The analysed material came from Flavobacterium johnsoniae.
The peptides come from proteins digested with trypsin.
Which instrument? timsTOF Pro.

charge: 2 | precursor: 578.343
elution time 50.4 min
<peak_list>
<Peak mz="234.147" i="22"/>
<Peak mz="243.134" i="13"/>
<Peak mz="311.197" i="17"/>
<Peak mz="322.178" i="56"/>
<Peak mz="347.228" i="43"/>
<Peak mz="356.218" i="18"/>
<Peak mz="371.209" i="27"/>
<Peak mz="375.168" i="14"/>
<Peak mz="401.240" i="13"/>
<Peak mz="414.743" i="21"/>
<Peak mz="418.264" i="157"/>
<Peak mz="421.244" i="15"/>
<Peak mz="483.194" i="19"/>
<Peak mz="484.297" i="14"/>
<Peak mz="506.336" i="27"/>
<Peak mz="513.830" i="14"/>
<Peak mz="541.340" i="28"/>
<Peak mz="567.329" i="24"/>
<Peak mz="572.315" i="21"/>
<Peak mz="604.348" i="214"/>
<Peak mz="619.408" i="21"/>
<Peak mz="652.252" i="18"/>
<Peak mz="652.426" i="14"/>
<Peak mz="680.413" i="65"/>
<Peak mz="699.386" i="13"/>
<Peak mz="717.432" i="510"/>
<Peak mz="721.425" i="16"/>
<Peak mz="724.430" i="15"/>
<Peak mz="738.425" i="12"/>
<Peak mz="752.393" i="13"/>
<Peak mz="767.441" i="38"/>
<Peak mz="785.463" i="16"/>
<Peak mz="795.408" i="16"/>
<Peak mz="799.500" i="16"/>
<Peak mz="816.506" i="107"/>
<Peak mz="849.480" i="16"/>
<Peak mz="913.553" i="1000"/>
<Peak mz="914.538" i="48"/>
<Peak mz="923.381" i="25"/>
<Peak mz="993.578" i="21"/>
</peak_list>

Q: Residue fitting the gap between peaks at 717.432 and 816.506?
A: A residue mass of 99.068, that of valine (V), matches the observed gap of 99.074.

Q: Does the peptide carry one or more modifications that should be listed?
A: No.

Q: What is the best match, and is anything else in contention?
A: ELPVLWAISK
Estimated confidence: almost certain

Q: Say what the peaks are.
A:
| m/z | ion |
|---|---|
| 234.147 | y2 |
| 243.134 | b2 |
| 322.178 | b3-18 |
| 347.228 | y3 |
| 371.209 | LWA internal |
| 401.240 | y4-17 |
| 418.264 | y4 |
| 421.244 | b4-18 |
| 484.297 | LWAI internal |
| 513.830 | y9^2 |
| 567.329 | PVLWA internal |
| 604.348 | y5 |
| 680.413 | PVLWAI internal |
| 717.432 | y6 |
| 738.425 | b6 |
| 816.506 | y7 |
| 913.553 | y8 |

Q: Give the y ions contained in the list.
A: y2, y3, y4, y5, y6, y7, y8 and y9.

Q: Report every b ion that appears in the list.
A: b2 and b6.